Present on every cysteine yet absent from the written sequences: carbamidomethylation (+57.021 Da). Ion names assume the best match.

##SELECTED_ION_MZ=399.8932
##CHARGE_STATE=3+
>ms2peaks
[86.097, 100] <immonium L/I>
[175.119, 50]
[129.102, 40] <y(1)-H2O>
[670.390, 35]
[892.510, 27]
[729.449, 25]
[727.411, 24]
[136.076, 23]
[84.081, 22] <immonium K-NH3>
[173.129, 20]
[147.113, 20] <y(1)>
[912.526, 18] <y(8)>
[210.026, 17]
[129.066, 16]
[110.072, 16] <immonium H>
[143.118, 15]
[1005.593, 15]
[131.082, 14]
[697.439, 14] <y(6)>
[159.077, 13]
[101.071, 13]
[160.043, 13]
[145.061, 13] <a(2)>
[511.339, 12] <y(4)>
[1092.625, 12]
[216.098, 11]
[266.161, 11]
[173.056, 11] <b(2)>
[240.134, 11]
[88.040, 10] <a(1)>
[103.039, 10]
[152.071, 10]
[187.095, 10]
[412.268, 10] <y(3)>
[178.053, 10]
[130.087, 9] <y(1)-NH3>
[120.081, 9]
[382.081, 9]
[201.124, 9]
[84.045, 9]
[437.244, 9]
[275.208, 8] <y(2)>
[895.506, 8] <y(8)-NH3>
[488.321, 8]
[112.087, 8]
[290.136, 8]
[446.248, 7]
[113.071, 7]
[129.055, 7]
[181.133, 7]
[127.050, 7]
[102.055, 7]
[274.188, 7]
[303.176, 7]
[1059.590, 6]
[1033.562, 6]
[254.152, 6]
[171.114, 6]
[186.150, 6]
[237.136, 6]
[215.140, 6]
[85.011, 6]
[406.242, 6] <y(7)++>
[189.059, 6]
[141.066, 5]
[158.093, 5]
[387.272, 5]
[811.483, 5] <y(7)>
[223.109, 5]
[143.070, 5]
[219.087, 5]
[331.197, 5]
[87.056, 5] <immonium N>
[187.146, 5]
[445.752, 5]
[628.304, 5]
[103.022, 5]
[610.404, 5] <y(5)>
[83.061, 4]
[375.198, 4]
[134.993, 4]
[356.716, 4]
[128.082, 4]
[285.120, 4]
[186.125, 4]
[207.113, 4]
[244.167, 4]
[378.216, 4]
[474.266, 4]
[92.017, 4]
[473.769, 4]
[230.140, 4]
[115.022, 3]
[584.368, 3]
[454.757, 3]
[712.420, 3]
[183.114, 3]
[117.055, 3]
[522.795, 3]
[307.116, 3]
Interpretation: DGLTNSVVHKK
Estimated confidence: fairly high
Alternatives: none found
Formula: C51H88N16O17
Theoretical neutral mass: 1196.6513 Da
Matched intensity: 32%
Backbone bonds with an ion: 9 of 10
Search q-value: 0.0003
From protein: Probable intramembrane protease YKL100C (YKL100C, P34248)
Protein positions: 258-268
Taxon: Saccharomyces cerevisiae
Measured neutral mass: 1196.658 Da
Order not fixed by the main ion series: D1-G2

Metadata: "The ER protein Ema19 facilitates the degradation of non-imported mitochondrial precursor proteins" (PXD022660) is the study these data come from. Species in the dataset: Chlamydomonas reinhardtii and Saccharomyces cerevisiae. Conditions of this sample: material: cell lysate; medium: full medium with 2% glucose; extract: GFP-Trap co-immunoprecipitation, on-bead tryptic digest. Proteins were cut into peptides with trypsin. MS/MS acquired on Q Exactive HF. Peaks come from MaxQuant's processed lists, in which most multiply charged fragments are given as 1+.